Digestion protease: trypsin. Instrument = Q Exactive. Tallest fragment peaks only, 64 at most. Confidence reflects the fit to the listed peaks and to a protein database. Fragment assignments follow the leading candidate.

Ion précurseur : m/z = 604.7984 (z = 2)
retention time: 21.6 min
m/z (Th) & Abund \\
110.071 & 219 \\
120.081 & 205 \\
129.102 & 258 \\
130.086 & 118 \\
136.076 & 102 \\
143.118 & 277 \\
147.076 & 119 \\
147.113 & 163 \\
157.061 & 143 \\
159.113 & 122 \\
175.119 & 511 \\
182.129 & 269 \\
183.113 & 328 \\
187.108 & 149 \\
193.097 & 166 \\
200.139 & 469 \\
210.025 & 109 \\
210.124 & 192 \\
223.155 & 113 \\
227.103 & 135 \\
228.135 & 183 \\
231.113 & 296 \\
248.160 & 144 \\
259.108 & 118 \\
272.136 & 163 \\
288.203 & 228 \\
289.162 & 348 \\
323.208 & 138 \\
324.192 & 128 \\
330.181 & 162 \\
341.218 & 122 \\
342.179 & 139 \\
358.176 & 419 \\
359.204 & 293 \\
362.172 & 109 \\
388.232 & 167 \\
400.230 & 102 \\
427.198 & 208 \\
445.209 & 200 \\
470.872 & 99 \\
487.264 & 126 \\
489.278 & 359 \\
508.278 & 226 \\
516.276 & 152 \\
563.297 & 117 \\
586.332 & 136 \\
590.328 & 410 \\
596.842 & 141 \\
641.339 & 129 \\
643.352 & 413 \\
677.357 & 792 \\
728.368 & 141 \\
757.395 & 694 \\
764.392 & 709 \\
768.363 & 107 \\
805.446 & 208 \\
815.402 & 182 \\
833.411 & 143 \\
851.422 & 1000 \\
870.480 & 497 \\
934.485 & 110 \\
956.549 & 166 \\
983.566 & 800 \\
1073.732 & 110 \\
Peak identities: 120.081 F immonium; 175.119 y1; 231.113 a2; 259.108 b2; 272.136 y2-NH3; 289.162 y2; 330.181 a3; 358.176 b3; 388.232 y3; 427.198 b4-H2O; 445.209 b4; 489.278 y4; 590.328 y5; 677.357 y6; 764.392 y7; 833.411 y8-H2O; 851.422 y8
Assignment: [-17.0265]-QFVSSSTTVNR, 99%
Matched intensity: 39%; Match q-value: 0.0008; Neutral mass: 1207.582 Da